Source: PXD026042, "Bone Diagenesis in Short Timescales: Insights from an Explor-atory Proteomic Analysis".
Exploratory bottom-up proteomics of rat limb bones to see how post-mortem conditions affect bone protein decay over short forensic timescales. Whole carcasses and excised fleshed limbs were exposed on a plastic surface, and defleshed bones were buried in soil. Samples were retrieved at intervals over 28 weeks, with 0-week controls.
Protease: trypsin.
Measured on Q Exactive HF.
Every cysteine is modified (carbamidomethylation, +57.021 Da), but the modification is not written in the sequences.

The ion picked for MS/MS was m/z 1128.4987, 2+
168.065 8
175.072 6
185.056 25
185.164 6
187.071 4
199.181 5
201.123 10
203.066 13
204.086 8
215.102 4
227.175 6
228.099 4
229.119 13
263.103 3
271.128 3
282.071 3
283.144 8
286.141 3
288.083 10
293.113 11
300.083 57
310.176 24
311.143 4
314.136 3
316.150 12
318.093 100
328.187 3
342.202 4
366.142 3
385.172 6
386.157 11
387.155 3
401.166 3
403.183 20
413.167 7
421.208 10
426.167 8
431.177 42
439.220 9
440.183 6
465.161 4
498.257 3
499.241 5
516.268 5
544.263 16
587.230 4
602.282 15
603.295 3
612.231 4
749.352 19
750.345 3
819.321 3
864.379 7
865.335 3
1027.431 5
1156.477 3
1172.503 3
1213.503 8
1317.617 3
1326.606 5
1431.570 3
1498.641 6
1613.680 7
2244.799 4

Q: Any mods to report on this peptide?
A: Negative.

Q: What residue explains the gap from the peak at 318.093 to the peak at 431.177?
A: Difference 113.084, in line with leucine or isoleucine (L/I) (residue mass 113.084).

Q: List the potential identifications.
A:
  DSDLLVDGDLGEYDFYEYK: 0.99

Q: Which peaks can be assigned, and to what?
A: 310.176 = y2; 439.220 = y3; 602.282 = y4; 749.352 = y5; 864.379 = y6; 1027.431 = y7; 1156.477 = y8; 1213.503 = y9; 1498.641 = y12; 1613.680 = y13; 203.066 = b2; 318.093 = b3; 431.177 = b4; 544.263 = b5; 421.208 = y3-H2O; 185.056 = b2-H2O; 300.083 = b3-H2O; 413.167 = b4-H2O; 175.072 = a2; 403.183 = a4; 516.268 = a5; 187.071 = internal-GE; 199.181 = internal-LL-CO; 201.123 = internal-DL-CO; 215.102 = internal-VD; 227.175 = internal-LL; 229.119 = internal-DL; 263.103 = internal-DF; 286.141 = internal-GDL; 288.083 = internal-DGD; 293.113 = internal-EY; 316.150 = internal-SDL; 328.187 = internal-LVD; 342.202 = internal-DLL; 401.166 = internal-DGDL; 426.167 = internal-YDF; 440.183 = internal-FYE; 465.161 = internal-GEYD

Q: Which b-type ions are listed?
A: b2, b3, b4 and b5.

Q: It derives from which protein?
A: Collagen alpha-1(XI) chain (Col11a1, P20909, Rattus norvegicus), residues 367 to 385.